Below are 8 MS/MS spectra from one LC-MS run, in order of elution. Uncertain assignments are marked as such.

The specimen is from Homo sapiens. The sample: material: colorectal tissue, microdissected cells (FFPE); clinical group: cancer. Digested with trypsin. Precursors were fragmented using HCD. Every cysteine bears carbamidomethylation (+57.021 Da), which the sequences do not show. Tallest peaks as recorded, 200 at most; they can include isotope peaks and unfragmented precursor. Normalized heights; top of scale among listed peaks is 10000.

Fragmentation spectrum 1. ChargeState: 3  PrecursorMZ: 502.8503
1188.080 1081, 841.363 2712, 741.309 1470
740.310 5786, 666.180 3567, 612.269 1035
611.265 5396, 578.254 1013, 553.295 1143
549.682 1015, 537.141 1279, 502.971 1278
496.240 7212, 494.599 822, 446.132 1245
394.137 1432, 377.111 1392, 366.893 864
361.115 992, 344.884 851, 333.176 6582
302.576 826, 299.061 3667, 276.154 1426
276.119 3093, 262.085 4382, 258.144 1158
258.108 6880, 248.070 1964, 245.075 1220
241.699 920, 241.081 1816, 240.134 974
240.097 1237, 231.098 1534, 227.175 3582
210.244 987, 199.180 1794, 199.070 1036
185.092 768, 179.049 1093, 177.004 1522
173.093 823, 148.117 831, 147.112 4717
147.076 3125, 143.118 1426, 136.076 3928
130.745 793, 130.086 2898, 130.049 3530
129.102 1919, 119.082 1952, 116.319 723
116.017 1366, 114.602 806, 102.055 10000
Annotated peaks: 102.055 = immonium E, 129.102 = y1-H2O, 130.086 = y1-NH3, 136.076 = immonium Y, 147.112 = y1, 148.117 = y1 isotope, 231.098 = int(ET), 245.075 = int(ED), 258.144 = y2-H2O, 262.085 = b2, 276.154 = y2, 333.176 = y3, 377.111 = b3, 496.240 = y4, 537.141 = b4, 611.265 = y5, 612.269 = y5 isotope, 666.180 = b5, 740.310 = y6, 741.309 = y6 isotope, 841.363 = y7
Suggested sequence: TCN[+0.9840]CETEDYGEK - 99%

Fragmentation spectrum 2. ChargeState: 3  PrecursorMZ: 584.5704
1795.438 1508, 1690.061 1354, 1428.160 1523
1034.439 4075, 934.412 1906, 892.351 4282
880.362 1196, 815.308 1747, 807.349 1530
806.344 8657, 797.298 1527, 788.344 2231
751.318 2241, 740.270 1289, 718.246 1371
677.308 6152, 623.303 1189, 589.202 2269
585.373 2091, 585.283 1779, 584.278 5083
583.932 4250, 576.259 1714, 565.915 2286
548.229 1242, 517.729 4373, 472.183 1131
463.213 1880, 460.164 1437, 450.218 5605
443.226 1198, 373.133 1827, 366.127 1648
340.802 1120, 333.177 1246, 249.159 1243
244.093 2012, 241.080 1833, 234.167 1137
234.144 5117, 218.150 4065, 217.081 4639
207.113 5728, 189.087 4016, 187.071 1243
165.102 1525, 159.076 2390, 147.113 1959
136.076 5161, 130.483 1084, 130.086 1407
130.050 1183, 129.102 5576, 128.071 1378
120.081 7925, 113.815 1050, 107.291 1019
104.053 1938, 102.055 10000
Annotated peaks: 102.055 = immonium E, 104.053 = immonium M, 129.102 = y1-H2O, 130.086 = y1-NH3, 147.113 = y1, 189.087 = a2, 217.081 = b2, 218.150 = y2, 333.177 = y3, 373.133 = int(EEN), 443.226 = y4-H2O, 460.164 = b4, 517.729 = y9++, 576.259 = y5, 589.202 = b5, 677.308 = y6, 718.246 = b6, 788.344 = y7-H2O, 797.298 = b7-H2O, 806.344 = y7, 807.349 = y7 isotope, 815.308 = b7, 1034.439 = y9
Suggested sequence: SEENEEPMETDQN[+0.9840]AK - 95%

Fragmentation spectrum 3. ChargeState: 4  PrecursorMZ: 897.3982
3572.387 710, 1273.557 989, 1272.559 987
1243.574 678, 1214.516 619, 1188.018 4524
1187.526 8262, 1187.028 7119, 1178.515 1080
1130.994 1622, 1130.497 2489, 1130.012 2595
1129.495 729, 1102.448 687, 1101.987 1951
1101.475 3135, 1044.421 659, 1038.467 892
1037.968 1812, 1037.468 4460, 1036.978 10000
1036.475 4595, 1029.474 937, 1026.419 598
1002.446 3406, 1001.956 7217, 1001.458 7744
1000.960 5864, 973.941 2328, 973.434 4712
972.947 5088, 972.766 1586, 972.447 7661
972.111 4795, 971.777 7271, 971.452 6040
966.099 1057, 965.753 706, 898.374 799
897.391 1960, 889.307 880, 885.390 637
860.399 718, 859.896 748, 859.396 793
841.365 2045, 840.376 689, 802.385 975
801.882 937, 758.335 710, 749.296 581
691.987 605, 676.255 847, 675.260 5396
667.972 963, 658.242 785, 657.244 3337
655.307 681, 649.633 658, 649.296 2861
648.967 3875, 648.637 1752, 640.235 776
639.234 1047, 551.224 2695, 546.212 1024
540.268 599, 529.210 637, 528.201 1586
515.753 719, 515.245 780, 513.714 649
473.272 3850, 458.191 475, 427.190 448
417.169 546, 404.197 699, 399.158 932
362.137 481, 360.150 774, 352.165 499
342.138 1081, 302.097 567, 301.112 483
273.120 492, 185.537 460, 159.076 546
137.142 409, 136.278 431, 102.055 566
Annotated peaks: 102.055 = immonium E, 159.076 = int(GT), 273.120 = int(GSQ), 301.112 = int(NGE), 302.097 = int(EN[+0.9840]G), 342.138 = b5-H2O, 360.150 = b5, 399.158 = b6-H2O, 417.169 = b6, 473.272 = y5, 515.245 = y10++, 528.201 = b7-H2O, 546.212 = b7, 648.967 = y18+++, 649.296 = y18+++ isotope, 649.633 = y18+++ 2nd isotope, 657.244 = b8-H2O, 658.242 = b8-H2O isotope, 667.972 = y19+++, 675.260 = b8, 897.391 = parent++++, 971.452 = y29+++, 1026.419 = b12-H2O, 1029.474 = y10, 1036.978 = y20++, 1044.421 = b12, 1101.475 = y21++, 1130.012 = y22++, 1178.515 = y23-NH3++, 1187.028 = y23++, 1187.526 = y23++ isotope, 1188.018 = y23++ 2nd isotope, 1214.516 = b14, 1243.574 = y24++
Suggested sequence: SGGGTGEEPGSQGLNGEAGPEDSTRETPSQEN[+0.9840]GPTAK - 45%; else SGGGTGEEPGSQGLN[+0.9840]GEAGPEDSTRETPSQENGPTAK - 40%; else another sequence or form - 15%

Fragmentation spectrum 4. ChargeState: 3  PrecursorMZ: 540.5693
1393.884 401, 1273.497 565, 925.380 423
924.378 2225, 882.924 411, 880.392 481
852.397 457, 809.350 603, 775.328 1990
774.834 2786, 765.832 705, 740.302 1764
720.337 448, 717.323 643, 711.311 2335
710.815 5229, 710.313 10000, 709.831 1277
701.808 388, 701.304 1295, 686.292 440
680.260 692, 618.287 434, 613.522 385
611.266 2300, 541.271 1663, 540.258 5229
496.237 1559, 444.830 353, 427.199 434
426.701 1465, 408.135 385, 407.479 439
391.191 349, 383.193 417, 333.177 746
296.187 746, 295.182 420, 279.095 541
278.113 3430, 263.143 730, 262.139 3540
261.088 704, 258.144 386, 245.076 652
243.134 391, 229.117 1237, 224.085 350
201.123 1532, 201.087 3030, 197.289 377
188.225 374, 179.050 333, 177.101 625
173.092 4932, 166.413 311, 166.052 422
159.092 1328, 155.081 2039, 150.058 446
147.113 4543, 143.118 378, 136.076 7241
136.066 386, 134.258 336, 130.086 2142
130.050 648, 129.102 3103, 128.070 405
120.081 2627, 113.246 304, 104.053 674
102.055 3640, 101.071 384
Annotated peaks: 102.055 = immonium E, 129.102 = y1-H2O, 130.086 = y1-NH3, 136.076 = immonium Y, 147.113 = y1, 159.092 = immonium W, 173.092 = a2, 201.087 = b2, 245.076 = int(ED), 262.139 = y2, 263.143 = y2 isotope, 279.095 = int(DY), 333.177 = y3, 496.237 = y4, 611.266 = y5, 701.304 = y11-H2O++, 701.808 = y11-H2O++ isotope, 710.313 = y11++, 710.815 = y11++ isotope, 711.311 = y11++ 2nd isotope, 740.302 = y6, 765.832 = y12-H2O++, 774.834 = y12++, 852.397 = a7, 880.392 = b7
Suggested sequence: AEWRSSYEDYADK - 99%

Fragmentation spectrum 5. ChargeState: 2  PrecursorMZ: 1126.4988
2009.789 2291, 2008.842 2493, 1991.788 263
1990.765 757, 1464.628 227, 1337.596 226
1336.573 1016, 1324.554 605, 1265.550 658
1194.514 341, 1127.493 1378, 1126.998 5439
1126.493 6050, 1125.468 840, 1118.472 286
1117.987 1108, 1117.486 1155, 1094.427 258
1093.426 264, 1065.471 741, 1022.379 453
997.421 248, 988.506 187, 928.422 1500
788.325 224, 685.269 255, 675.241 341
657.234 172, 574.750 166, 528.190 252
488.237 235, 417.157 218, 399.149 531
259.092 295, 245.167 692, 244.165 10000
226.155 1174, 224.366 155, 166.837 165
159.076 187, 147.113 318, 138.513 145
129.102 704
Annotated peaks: 129.102 = y1-H2O, 147.113 = y1, 159.076 = int(SA), 226.155 = y2-H2O, 244.165 = y2, 245.167 = y2 isotope, 259.092 = b2, 399.149 = b4-H2O, 417.157 = b4, 488.237 = y4, 528.190 = b5-H2O, 657.234 = b6-H2O, 675.241 = b6, 788.325 = b7, 928.422 = y8, 1065.471 = y9, 1117.486 = parent-H2O++, 1117.987 = parent-H2O++ isotope, 1126.493 = parent++, 1126.998 = parent++ isotope, 1127.493 = parent++ 2nd isotope, 1194.514 = y10, 1265.550 = y11, 1324.554 = b12, 1336.573 = y12, 1464.628 = y13, 1990.765 = b18-H2O, 2008.842 = b18
Suggested sequence: EESAEELQAAEHPDEVEDPK - 99%

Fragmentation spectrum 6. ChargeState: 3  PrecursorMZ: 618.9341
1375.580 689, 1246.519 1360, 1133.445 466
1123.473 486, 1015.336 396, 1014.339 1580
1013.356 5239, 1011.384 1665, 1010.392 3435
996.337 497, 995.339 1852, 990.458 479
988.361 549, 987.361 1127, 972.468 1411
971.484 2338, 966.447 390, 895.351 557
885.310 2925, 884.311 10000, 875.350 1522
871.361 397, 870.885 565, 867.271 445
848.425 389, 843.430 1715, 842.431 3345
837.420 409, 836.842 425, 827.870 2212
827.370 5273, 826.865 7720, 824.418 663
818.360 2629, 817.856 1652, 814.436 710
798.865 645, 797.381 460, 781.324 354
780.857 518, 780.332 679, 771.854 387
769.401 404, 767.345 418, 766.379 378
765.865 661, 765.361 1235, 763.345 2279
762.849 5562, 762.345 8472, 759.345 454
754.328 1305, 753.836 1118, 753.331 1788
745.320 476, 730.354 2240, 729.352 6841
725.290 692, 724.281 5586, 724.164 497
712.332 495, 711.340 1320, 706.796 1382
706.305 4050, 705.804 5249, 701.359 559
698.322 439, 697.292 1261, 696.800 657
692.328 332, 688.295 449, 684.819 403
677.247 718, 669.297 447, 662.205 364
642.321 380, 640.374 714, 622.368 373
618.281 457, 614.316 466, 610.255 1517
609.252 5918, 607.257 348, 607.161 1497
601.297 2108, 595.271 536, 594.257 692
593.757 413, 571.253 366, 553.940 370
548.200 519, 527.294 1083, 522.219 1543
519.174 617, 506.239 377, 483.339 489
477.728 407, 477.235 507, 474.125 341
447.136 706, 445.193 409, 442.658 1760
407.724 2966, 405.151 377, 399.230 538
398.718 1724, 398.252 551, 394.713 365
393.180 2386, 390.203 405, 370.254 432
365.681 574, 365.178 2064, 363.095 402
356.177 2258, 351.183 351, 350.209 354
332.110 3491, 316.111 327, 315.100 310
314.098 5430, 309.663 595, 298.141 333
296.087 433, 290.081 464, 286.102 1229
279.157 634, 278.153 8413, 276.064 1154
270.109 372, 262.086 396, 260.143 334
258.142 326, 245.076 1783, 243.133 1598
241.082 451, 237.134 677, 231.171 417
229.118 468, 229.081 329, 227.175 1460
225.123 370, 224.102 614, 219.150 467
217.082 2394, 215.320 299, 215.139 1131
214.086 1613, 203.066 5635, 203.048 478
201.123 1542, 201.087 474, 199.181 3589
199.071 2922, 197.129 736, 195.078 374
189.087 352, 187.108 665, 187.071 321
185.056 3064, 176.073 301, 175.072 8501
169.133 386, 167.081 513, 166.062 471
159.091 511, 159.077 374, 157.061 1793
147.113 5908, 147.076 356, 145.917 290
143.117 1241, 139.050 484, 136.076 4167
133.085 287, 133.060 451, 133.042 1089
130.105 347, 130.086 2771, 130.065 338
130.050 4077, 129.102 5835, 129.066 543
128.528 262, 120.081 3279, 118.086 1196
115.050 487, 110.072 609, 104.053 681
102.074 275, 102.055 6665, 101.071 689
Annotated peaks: 101.071 = immonium Q, 102.055 = immonium E, 104.053 = immonium M, 129.102 = y1-H2O, 130.086 = y1-NH3, 133.042 = immonium C(cam), 147.113 = y1, 175.072 = a2, 176.073 = a2 isotope, 185.056 = b2-H2O, 189.087 = int(SE-CO), 199.071 = int(SE-H2O), 203.066 = b2, 215.139 = int(EI-CO), 217.082 = int(SE), 225.123 = int(EI-H2O), 243.133 = int(EI), 245.076 = int(ED), 260.143 = y2-H2O, 262.086 = int(EC-CO), 276.064 = int(CD), 278.153 = y2, 279.157 = y2 isotope, 290.081 = int(EC), 314.098 = b3-H2O, 315.100 = b3-H2O isotope, 332.110 = b3, 356.177 = b6-H2O++, 363.095 = int(CDS), 365.178 = b6++, 365.681 = b6++ isotope, 393.180 = y3, 398.252 = int(IRQ), 442.658 = y7++, 445.193 = b4, 447.136 = int(DSED), 477.235 = b8-H2O++, 477.728 = b8-NH3++, 522.219 = y4, 527.294 = int(EIRQ), 601.297 = b5, 609.252 = y5, 610.255 = y5 isotope, 696.800 = y11-H2O++, 697.292 = y11-NH3++, 701.359 = a6, 705.804 = y11++, 706.305 = y11++ isotope, 711.340 = b6-H2O, 712.332 = b6-NH3, 724.281 = y6, 725.290 = y6 isotope, 729.352 = b6, 730.354 = b6 isotope, 753.331 = y12-H2O++, 753.836 = y12-H2O++ isotope, 762.345 = y12++, 762.849 = y12++ isotope, 763.345 = y12++ 2nd isotope, 814.436 = a7, 817.856 = y13-H2O++, 818.360 = y13-NH3++, 824.418 = b7-H2O, 826.865 = y13++, 827.370 = y13++ isotope, 827.870 = y13++ 2nd isotope, 842.431 = b7, 843.430 = b7 isotope, 884.311 = y7, 885.310 = y7 isotope, 971.484 = b8, 995.339 = y8-H2O, 996.337 = y8-H2O isotope, 1013.356 = y8, 1246.519 = b10
Suggested sequence: DSEIRQIECDSEDMK - 99%

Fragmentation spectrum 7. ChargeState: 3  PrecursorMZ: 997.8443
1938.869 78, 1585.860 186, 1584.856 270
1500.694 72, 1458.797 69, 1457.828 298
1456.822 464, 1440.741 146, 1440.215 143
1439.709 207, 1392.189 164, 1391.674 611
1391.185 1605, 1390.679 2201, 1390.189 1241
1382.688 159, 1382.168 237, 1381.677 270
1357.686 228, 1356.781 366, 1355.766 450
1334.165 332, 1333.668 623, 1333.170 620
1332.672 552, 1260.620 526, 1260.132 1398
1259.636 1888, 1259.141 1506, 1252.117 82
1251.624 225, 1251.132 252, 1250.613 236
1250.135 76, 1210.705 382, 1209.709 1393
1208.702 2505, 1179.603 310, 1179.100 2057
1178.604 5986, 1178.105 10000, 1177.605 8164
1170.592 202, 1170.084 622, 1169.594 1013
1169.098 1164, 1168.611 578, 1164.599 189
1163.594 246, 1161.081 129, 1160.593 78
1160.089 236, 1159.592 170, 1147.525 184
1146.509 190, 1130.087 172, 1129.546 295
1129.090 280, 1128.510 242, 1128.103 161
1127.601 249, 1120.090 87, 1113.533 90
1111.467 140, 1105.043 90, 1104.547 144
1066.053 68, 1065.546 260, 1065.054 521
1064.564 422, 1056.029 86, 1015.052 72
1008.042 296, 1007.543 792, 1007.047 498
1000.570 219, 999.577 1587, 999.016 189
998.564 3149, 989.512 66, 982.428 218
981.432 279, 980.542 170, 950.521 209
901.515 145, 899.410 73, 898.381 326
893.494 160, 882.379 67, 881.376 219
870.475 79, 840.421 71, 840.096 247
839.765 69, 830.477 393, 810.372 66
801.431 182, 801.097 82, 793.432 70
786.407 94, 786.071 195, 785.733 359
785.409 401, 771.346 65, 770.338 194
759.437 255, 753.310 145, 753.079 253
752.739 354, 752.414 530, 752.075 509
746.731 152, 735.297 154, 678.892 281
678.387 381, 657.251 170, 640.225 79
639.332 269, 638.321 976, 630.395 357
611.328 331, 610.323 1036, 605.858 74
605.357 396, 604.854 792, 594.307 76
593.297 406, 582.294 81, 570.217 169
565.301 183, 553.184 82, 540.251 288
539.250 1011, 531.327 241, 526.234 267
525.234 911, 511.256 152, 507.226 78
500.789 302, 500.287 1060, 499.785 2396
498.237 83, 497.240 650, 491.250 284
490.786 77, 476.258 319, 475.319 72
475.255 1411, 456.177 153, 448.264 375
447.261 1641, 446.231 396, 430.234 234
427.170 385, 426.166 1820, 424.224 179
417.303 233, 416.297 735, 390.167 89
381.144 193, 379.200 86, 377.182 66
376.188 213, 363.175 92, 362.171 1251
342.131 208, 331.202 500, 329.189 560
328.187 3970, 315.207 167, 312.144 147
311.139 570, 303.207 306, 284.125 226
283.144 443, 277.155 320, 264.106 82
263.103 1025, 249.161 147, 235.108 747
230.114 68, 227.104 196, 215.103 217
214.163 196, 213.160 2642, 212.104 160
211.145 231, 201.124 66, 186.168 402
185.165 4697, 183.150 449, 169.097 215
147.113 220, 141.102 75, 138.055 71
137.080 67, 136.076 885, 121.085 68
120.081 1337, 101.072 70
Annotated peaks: 101.072 = immonium Q, 120.081 = immonium F, 121.085 = immonium F isotope, 136.076 = immonium Y, 137.080 = immonium Y isotope, 141.102 = int(PA-CO), 147.113 = y1, 169.097 = int(PA), 183.150 = int(PI-CO), 185.165 = a2, 186.168 = a2 isotope, 201.124 = int(SL), 211.145 = int(PI), 212.104 = int(QT-H2O), 213.160 = b2, 214.163 = b2 isotope, 215.103 = int(VD), 227.104 = int(PE), 230.114 = int(QT), 235.108 = int(DF-CO), 263.103 = int(DF), 264.106 = int(DF) isotope, 283.144 = int(FY-CO), 311.139 = int(FY), 312.144 = int(FY) isotope, 328.187 = b3, 329.189 = b3 isotope, 342.131 = int(PED), 362.171 = int(VDF), 363.175 = int(VDF) isotope, 377.182 = int(QTF), 390.167 = int(YPE), 416.297 = y3, 417.303 = y3 isotope, 426.166 = int(DFY), 427.170 = int(DFY) isotope, 447.261 = a4, 448.264 = a4 isotope, 456.177 = int(PEDN), 475.255 = b4, 476.258 = b4 isotope, 490.786 = y9-H2O++, 499.785 = y9++, 500.287 = y9++ isotope, 500.789 = y9++ 2nd isotope, 525.234 = int(VDFY), 526.234 = int(VDFY) isotope, 531.327 = y4, 570.217 = int(PEDNN), 604.854 = y11++, 605.357 = y11++ isotope, 605.858 = y11++ 2nd isotope, 610.323 = a5, 611.328 = a5 isotope, 630.395 = y5, 638.321 = b5, 657.251 = int(PEDNNS), 678.387 = y12++, 678.892 = y12++ isotope, 759.437 = y6, 830.477 = y7, 901.515 = y8, 980.542 = y9-H2O, 1007.047 = y18++, 1007.543 = y18++ isotope, 1008.042 = y18++ 2nd isotope, 1064.564 = y19++, 1129.090 = y20++, 1168.611 = y21-H2O++, 1169.098 = y21-NH3++, 1169.594 = y21-NH3++ isotope, 1177.605 = y21++, 1178.105 = y21++ isotope, 1178.604 = y21++ 2nd isotope, 1179.100 = y21++ 3rd isotope, 1208.702 = y11, 1209.709 = y11 isotope, 1210.705 = y11 2nd isotope, 1250.135 = y22-H2O++, 1250.613 = y22-NH3++, 1259.141 = y22++, 1259.636 = y22++ isotope, 1260.132 = y22++ 2nd isotope, 1332.672 = y23++, 1333.170 = y23++ isotope, 1333.668 = y23++ 2nd isotope, 1334.165 = y23++ 3rd isotope, 1355.766 = y12, 1381.677 = y24-NH3++, 1382.168 = y24-NH3++ isotope, 1390.189 = y24++, 1390.679 = y24++ isotope, 1391.185 = y24++ 2nd isotope, 1439.709 = y25++, 1440.215 = y25++ isotope, 1456.822 = y13, 1457.828 = y13 isotope
Suggested sequence: IVDFYPEDNNSLQTFPIPAAEVDRLK - 99%

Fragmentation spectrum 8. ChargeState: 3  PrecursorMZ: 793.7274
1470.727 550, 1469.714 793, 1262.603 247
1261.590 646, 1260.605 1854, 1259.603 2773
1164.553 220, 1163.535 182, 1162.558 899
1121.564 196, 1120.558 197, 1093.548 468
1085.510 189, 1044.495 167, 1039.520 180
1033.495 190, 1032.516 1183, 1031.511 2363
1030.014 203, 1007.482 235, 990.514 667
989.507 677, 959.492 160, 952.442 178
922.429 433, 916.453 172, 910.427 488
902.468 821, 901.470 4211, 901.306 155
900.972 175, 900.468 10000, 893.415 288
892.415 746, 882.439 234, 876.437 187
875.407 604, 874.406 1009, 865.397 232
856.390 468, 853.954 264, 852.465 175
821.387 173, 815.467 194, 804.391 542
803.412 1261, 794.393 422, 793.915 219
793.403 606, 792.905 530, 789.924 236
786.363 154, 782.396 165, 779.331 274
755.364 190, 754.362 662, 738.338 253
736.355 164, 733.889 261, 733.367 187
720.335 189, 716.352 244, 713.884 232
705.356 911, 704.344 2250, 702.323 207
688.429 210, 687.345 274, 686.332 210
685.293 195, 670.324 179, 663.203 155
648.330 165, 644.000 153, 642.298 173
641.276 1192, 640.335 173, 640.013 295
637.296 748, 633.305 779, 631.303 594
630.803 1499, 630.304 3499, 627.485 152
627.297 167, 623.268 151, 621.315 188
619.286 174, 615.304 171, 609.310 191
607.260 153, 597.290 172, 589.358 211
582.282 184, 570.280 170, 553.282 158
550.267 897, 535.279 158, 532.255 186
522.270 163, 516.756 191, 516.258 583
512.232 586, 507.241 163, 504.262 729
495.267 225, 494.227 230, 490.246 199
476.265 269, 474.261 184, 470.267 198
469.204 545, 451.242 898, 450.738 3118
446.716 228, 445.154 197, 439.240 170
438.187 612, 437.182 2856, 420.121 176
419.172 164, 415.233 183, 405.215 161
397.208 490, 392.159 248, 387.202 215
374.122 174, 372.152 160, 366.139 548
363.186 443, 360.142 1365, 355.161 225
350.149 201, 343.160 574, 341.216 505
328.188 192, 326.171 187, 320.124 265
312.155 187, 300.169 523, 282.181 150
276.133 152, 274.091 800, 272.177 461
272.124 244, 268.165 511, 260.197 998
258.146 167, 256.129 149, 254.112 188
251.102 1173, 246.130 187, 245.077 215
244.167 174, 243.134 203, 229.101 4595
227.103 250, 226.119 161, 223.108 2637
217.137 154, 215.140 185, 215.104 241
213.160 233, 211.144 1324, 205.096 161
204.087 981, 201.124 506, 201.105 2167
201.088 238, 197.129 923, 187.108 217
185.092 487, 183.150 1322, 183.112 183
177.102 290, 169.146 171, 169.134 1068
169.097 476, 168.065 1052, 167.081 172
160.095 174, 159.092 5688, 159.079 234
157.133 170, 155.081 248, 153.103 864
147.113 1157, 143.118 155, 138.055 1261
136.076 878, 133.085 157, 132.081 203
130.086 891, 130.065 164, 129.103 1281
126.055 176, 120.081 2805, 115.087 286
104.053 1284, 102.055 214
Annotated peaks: 102.055 = immonium E, 104.053 = immonium M, 129.103 = y1-H2O, 130.086 = y1-NH3, 136.076 = immonium Y, 147.113 = y1, 159.092 = immonium W, 160.095 = immonium W isotope, 169.097 = int(AP), 169.134 = int(PV-CO), 183.112 = int(LS-H2O), 183.150 = int(PL-CO), 197.129 = int(PV), 201.088 = int(AE), 201.105 = int(PM-CO), 201.124 = int(LS), 211.144 = int(PL), 215.140 = int(EI-CO), 223.108 = a2, 229.101 = int(PM), 243.134 = int(EI), 245.077 = int(ED), 251.102 = b2, 260.197 = y2, 268.165 = int(PVA), 272.177 = int(WL-CO), 282.181 = int(APL), 300.169 = int(WL), 350.149 = int(YW), 360.142 = int(PMM), 374.122 = int(EDE), 387.202 = int(WLS), 397.208 = int(PVAE), 419.172 = b3-H2O, 437.182 = b3, 438.187 = b3 isotope, 439.240 = int(PLPM), 445.154 = int(AEDE), 450.738 = y8++, 451.242 = y8++ isotope, 504.262 = y4, 512.232 = int(PVAED), 516.258 = y9++, 516.756 = y9++ isotope, 522.270 = a4, 532.255 = b4-H2O, 550.267 = b4, 570.280 = int(PLPMM), 615.304 = y5-H2O, 619.286 = b5-H2O, 627.297 = int(PMMPVA), 630.304 = y11++, 630.803 = y11++ isotope, 631.303 = y11++ 2nd isotope, 633.305 = y5, 637.296 = b5, 641.276 = int(PVAEDE), 648.330 = y18+++, 686.332 = y6-H2O, 704.344 = y6, 720.335 = b6-H2O, 738.338 = b6, 803.412 = y7, 821.387 = b7-H2O, 882.439 = a8, 892.415 = b8-H2O, 893.415 = b8-H2O isotope, 900.468 = y8, 901.470 = y8 isotope, 902.468 = y8 2nd isotope, 910.427 = b8, 1007.482 = b9, 1031.511 = y9, 1032.516 = y9 isotope, 1120.558 = b10, 1121.564 = b10 isotope, 1162.558 = y10, 1259.603 = y11, 1260.605 = y11 isotope
Suggested sequence: SYWLSTTAPLPMMPVAEDEIK - 99%